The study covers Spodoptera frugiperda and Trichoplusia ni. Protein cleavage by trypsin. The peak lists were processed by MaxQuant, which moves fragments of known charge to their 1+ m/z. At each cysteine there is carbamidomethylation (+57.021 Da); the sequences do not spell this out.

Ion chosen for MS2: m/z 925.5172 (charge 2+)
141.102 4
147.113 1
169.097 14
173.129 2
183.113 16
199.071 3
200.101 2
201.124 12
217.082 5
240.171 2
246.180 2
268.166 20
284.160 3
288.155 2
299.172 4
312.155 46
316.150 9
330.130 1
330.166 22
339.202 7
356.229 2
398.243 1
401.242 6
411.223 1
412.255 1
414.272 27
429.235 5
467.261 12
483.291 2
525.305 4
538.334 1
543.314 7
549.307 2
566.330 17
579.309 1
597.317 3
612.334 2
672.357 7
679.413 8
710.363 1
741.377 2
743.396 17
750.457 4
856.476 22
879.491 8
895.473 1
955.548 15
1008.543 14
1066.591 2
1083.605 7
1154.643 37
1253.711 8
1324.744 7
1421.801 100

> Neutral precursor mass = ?
First m/z − 1.00728, then × 2: 1849.020 Da.

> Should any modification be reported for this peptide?
No modifications to list.

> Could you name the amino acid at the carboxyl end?
K = lysine.

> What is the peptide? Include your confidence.
  ISEVPAVAQVIAEEPAVK - confident, 99%

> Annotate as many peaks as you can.
147.113 -> y1, 246.180 -> y2, 414.272 -> y4, 543.314 -> y5, 672.357 -> y6, 743.396 -> y7, 856.476 -> y8, 955.548 -> y9, 1083.605 -> y10, 1154.643 -> y11, 1253.711 -> y12, 1324.744 -> y13, 1421.801 -> y14, 201.124 -> b2, 330.166 -> b3, 429.235 -> b4, 525.305 -> y5-H2O, 183.113 -> b2-H2O, 312.155 -> b3-H2O, 411.223 -> b4-H2O, 579.309 -> b6-H2O, 173.129 -> a2, 401.242 -> a4, 141.102 -> int. PA-CO, 169.097 -> int. PA, 199.071 -> int. SE-H2O, 200.101 -> int. AQ, 217.082 -> int. SE, 268.166 -> int. VPA, 299.172 -> int. VAQ, 316.150 -> int. SEV, 330.130 -> int. AEE, 339.202 -> int. PAVA, 398.243 -> int. VAQV, 412.255 -> int. AQVI, 467.261 -> int. PAVAQ, 566.330 -> int. PAVAQV

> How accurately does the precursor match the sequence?
The error is +0.1 ppm relative to the theoretical m/z of 925.5171.

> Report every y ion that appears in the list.
y1, y2, y4, y5, y6, y7, y8, y9, y10, y11, y12, y13 and y14.

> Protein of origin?
Aminoacyl tRNA synthase complex-interacting multifunctional protein 1 (LOC113497977, A0A7E5VZ77, Trichoplusia ni), residues 86 to 103.

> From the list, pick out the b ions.
b2, b3 and b4.